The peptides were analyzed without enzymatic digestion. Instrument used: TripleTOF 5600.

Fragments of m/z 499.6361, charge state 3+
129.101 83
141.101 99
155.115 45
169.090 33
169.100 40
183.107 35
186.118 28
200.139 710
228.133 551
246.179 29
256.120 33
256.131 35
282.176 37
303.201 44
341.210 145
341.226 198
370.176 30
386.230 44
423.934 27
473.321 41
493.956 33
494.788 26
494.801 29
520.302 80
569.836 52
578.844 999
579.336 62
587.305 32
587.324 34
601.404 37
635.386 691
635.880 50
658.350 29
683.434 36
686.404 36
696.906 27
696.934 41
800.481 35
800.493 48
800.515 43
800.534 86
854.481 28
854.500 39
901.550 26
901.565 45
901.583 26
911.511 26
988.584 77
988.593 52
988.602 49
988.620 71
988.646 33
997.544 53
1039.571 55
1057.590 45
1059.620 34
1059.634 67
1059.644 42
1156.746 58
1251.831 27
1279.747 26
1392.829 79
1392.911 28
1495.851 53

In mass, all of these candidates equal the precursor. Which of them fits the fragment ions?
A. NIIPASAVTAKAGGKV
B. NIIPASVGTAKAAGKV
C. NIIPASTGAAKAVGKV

C. Matching b and y ions: 10 for A, 10 for B and 13 for C.

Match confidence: 0.99
Identified fragments: y2 246.179; y3 303.201; y5 473.321; y6 601.404; y9 800.493; y10 901.550; y11 988.584; y11^2 494.788; y12 1059.620; y13^2 578.844; y13^3 386.230; y14^2 635.386; b2 228.133; b3 341.226; y13-H2O^2 569.836; y15-NH3^2 683.434; b6-NH3 579.336; a2 200.139; prec-NH3^3 493.956; int PA-CO 141.101; int PA 169.100; int PAS 256.131; y14^2 iso1 635.880